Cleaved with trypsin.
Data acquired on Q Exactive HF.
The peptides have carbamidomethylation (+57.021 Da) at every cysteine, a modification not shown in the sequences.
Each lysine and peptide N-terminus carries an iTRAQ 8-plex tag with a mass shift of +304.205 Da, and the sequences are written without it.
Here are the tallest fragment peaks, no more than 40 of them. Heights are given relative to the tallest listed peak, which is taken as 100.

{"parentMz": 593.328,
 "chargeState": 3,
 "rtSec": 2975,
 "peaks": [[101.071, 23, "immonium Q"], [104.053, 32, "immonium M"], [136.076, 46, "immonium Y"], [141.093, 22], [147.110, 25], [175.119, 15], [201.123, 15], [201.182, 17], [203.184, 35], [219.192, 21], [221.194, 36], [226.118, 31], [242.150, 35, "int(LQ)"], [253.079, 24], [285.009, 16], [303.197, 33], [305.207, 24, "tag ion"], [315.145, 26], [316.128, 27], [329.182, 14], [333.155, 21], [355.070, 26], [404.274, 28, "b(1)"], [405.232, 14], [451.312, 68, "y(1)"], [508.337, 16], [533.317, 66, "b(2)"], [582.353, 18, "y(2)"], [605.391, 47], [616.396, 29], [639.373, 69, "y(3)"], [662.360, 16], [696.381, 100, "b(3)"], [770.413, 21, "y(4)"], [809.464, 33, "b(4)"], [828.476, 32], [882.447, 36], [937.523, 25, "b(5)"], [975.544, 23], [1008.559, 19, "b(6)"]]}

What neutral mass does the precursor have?
In daltons, 1776.962, from (m/z − 1.00728) × 3.

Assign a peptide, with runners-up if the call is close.
VEYLQAMGMK (very high, 99%)